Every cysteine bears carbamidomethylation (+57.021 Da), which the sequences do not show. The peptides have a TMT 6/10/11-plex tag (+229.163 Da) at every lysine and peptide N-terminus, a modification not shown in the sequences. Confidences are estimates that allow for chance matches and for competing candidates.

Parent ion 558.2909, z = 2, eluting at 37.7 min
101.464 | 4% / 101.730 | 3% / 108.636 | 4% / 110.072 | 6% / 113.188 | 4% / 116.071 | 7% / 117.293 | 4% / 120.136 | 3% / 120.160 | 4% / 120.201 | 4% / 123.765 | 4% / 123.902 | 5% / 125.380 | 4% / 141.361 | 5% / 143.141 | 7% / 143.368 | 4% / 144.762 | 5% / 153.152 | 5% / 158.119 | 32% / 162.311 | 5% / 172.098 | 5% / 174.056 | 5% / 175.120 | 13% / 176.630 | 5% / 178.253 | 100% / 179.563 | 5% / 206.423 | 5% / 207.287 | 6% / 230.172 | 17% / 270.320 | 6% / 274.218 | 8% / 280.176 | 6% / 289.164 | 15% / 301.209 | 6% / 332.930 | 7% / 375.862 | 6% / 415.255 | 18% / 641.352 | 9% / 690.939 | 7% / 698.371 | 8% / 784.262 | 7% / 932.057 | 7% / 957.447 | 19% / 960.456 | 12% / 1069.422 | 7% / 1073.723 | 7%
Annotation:
mz,ion
175.120,y1 +R
289.164,y2 +N
301.209,b1 +A
415.255,b2 +N
641.352,b4 +PE
698.371,b5 +G
230.172,cleaved tag
Peptide candidates:
#1 ANPEGENR | near certain
Formula: C42[13C]4H75N14[15N]O17 | Calculated mass: 1114.5570 Da | Matched intensity: 20% | Bond coverage: 6 of 7 | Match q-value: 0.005 | Protein: CO dehydrogenase/acetyl-CoA synthase delta subunit, TIM barrel (Dhaf_2793, B8FX98) | Residues: 105-112 | Organism: Desulfitobacterium hafniense | Order not shown by the fragments: P3-E4

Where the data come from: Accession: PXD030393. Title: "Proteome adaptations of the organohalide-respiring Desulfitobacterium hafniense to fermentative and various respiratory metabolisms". Sample from Desulfitobacterium hafniense DCB-2. Sample details: strain: DCB-2; material: cells; extract: OFF-Gel peptide fraction; fraction: 02. The protein sample was treated with trypsin for digestion. Peptides were fragmented with HCD and the spectra were recorded on Orbitrap Fusion Lumos.